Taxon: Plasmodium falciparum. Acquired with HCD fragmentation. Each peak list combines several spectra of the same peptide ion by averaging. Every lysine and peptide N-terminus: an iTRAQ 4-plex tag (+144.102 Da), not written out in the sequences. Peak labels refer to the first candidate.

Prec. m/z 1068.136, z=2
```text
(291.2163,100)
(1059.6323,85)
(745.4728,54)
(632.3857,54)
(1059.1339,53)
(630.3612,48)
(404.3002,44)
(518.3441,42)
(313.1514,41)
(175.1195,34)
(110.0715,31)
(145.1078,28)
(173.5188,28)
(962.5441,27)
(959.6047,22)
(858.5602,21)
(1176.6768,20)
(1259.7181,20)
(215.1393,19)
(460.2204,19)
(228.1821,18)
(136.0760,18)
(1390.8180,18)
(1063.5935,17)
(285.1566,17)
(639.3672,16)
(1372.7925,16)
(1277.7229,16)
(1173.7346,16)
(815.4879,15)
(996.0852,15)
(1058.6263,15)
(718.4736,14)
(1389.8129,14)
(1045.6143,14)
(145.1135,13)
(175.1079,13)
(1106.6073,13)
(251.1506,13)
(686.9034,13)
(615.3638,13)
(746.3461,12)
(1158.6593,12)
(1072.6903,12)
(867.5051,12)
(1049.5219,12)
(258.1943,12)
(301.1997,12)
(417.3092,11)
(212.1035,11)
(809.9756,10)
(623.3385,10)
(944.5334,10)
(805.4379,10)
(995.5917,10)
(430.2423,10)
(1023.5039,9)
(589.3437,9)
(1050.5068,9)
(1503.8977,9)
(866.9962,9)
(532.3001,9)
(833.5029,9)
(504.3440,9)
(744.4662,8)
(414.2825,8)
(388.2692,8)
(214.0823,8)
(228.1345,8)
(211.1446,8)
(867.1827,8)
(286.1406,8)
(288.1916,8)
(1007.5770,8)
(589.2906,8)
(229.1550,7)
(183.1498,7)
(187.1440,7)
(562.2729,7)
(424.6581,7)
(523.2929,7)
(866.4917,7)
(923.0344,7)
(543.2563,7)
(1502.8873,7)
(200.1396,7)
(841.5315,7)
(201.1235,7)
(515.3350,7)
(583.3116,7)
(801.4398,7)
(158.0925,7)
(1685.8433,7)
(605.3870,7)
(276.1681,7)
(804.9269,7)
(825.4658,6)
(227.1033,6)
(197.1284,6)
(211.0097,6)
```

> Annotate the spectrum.
291.22	y1
404.30	y2
518.34	y3
632.39	y4
745.47	y5
858.56	y6
959.60	y7
1072.69	y8
1173.73	y9
1389.81	y11
1502.89	y12
417.31	b1
504.34	b2
833.50	b5
962.54	b6
1063.59	b7
532.30	b7++
1176.68	b8
1277.72	b9
639.37	b9++
1390.82	b10
1503.90	b11
866.49	b13++
923.03	b14++
841.53	y6-NH3
815.49	b5-H2O
944.53	b6-H2O
523.29	b7-H2O++
1158.66	b8-H2O
1259.72	b9-H2O
630.36	b9-H2O++
1372.79	b10-H2O
686.90	b10-H2O++
605.39	a3
1059.13	precursor-H2O++
1059.63	precursor-NH3++
187.14	int. TL-CO
197.13	int. TL-H2O
200.14	int. LN-CO
201.12	int. LS
215.14	int. TL
228.13	int. LN
145.11	intact tag
867.00	b13++ isotope
867.51	b13++ 2nd isotope

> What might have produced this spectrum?
* KSELSETLTILNNLK | very high

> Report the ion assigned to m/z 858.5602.
The ion at m/z 858.5602 is y6, corresponding to the last 6 residues (ILNNLK), charge 1+.

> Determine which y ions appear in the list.
y1, y2, y3, y4, y5, y6, y7, y8, y9, y11 and y12.

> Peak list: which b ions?
b1, b2, b5, b6, b7, b8, b9, b10, b11, b13 and b14.